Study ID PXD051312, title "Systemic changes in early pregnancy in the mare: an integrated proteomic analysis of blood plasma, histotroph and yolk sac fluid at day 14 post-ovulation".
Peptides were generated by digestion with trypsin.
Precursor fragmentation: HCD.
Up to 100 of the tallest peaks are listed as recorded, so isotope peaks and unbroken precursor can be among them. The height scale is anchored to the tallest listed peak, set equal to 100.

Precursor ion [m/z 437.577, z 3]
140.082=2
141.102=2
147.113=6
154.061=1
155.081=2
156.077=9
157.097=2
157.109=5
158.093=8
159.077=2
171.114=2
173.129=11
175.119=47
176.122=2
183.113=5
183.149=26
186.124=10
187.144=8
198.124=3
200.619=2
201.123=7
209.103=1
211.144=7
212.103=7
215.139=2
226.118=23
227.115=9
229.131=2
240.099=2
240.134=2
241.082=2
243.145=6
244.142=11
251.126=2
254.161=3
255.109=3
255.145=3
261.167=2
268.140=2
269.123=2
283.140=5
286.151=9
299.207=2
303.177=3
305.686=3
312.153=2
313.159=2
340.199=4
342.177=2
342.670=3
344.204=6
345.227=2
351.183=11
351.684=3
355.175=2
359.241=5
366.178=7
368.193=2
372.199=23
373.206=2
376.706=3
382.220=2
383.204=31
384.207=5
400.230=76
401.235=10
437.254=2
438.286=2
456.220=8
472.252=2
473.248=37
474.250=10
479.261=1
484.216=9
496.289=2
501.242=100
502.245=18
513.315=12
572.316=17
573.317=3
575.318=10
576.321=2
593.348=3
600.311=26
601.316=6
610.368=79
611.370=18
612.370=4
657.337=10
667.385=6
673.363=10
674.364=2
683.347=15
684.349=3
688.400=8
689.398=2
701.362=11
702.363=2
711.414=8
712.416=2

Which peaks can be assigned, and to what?
501.242 b(4); 610.368 y(5); 400.230 y(3); 175.119 y(1); 473.248 a(4); 383.204 y(3)-17; 183.149 PL-28 internal; 600.311 b(5); 226.118 PQ internal; 372.199 b(3); 611.370 y(5) iso1; 502.245 b(4) iso1; 572.316 a(5); 683.347 b(6)-18; 513.315 y(4); 701.362 b(6); 173.129 VT-28 internal; 244.142 b(2); 351.183 b(6)^2; 673.363 a(6); 401.235 y(3) iso1; 474.250 a(4) iso1; 484.216 b(4)-17; 286.151 y(2)-17; 227.115 b(2)-17; 158.093 y(1)-17; 711.414 y(6); 211.144 PL internal; 201.123 VT internal; 344.204 a(3); 601.316 b(5) iso1; 157.109 y(1)-18; 183.113 VT-18 internal; 384.207 y(3)-17 iso1; 612.370 y(5) iso2; 198.124 PQ-28 internal; 684.349 b(6)-18 iso1; 305.686 y(5)^2; 303.177 y(2); 351.684 b(6)^2 iso1; 573.317 a(5) iso1; 342.670 b(6)-17^2; 712.416 y(6) iso1; 382.220 y(3)-18; 200.619 y(3)^2; 342.177 b(6)-18^2; 702.363 b(6) iso1; 176.122 y(1) iso1; 355.175 b(3)-17; 251.126 b(4)^2; 674.364 a(6) iso1; 496.289 y(4)-17; 373.206 b(3) iso1

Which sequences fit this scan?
{"RSQEVTPLPQR": "high"}

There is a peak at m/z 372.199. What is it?
The signal at m/z 372.199 is annotated b(3): the first 3 residues (RSQ), charge 1+.

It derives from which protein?
Envoplakin (EVPL, F6PPS7), residues 398 to 408.

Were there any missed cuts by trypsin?
1: after R1.